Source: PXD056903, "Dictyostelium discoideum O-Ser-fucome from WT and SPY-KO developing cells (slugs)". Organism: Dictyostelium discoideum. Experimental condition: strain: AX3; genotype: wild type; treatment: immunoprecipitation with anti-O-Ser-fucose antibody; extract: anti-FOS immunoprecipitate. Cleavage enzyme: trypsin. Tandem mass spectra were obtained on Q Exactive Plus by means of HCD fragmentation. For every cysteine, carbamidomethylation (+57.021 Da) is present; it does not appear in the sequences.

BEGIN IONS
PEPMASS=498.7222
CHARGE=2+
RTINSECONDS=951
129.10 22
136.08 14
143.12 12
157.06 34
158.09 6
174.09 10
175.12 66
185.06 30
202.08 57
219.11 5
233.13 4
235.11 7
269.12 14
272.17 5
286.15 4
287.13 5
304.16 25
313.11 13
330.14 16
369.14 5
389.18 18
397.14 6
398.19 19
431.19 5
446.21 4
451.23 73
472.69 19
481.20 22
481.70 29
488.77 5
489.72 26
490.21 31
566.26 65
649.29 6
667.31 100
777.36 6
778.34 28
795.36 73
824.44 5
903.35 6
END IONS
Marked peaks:
175.12  y(1) +R
304.16  y(2) +E
451.23  y(3) +F
566.26  y(4) +D
667.31  y(5) +T
795.36  y(6) +Q
398.19  y(6)²⁺
202.08  b(2) +SN
330.14  b(3) +Q
431.19  b(4) +T
158.09  y(1)-NH3
286.15  y(2)-H2O
287.13  y(2)-NH3
778.34  y(6)-NH3
389.18  y(6)-H2O²⁺
185.06  b(2)-NH3
313.11  b(3)-NH3
174.09  a(2)
489.72  p-H2O²⁺
490.21  p-NH3²⁺
Call: SNQTDFER, probability 0.99
Calculated monoisotopic mass: 995.4308 Da | Precursor error: -1.0 ppm | Explained intensity: 75% | Bond coverage: 6 of 7 | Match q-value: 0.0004 | From protein: Large ribosomal subunit protein eL14 (rpl14, Q54Z09) | Measured neutral mass: 995.430 Da | Order taken from the database: S1-N2